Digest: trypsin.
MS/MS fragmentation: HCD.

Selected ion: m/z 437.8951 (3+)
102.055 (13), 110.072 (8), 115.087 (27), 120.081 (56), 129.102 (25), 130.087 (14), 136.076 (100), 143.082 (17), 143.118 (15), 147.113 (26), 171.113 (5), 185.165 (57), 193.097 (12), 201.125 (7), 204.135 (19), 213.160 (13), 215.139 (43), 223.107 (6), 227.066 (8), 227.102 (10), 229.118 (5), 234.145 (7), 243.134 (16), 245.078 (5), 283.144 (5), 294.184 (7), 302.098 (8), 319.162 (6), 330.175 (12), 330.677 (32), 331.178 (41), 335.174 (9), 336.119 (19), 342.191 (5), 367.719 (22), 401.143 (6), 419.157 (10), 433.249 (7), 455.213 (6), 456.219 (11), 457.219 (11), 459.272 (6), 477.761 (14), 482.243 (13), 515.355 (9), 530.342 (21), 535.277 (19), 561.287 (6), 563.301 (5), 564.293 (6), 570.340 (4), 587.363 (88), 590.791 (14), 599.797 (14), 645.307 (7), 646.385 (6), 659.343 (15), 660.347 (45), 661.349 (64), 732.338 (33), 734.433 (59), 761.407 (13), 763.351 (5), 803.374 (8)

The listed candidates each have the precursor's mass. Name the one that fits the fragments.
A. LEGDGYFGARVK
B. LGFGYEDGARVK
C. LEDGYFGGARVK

C, i.e. LEDGYFGGARVK. Match counts for b and y ions: 5 for A, 4 for B and 10 for C.

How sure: firm
Annotated peaks:
136.076: imm. Y
587.363: y6
734.433: y7
120.081: imm. F
215.139: a2
147.113: y1
129.102: y1-H2O
367.719: y7++
530.342: y5
336.119: int. DGY
535.277: y10++
243.134: b2
130.087: y1-NH3
590.791: y11-H2O++
477.761: y9++
599.797: y11++
102.055: imm. E
227.066: int. ED-H2O
302.098: int. EDG
294.184: y6++
245.078: int. ED
342.191: int. GGAR
570.340: y6-NH3